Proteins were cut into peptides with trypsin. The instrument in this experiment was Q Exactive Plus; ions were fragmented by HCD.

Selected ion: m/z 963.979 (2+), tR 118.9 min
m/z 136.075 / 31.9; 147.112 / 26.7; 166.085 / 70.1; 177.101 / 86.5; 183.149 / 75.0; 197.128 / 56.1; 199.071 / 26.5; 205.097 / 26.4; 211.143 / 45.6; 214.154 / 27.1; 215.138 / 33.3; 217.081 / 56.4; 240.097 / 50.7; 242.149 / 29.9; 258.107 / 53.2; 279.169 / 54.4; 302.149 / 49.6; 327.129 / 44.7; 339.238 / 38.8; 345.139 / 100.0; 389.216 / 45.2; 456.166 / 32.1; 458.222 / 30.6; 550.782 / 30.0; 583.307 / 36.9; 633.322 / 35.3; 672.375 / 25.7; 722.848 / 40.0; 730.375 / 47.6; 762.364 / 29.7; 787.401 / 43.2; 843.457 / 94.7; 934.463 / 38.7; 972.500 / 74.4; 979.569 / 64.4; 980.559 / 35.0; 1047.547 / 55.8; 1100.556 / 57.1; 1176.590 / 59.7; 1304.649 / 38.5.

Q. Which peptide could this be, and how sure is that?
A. GFPIKEDFLEQSEQLF [very strong, 99%]

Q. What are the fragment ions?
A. [(166.09, "y1"), (279.17, "y2"), (205.10, "b2"), (302.15, "b3"), (672.38, "b6"), (787.40, "b7"), (934.46, "b8"), (1047.55, "b9"), (1176.59, "b10"), (1304.65, "b11"), (389.22, "y3-H2O"), (177.10, "a2"), (327.13, "EQS-H2O internal"), (339.24, "PIK internal"), (345.14, "EQS internal"), (458.22, "LEQS internal"), (583.31, "PIKED internal"), (730.38, "PIKEDF internal")]

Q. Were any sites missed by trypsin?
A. The number of missed sites is 1: after K5.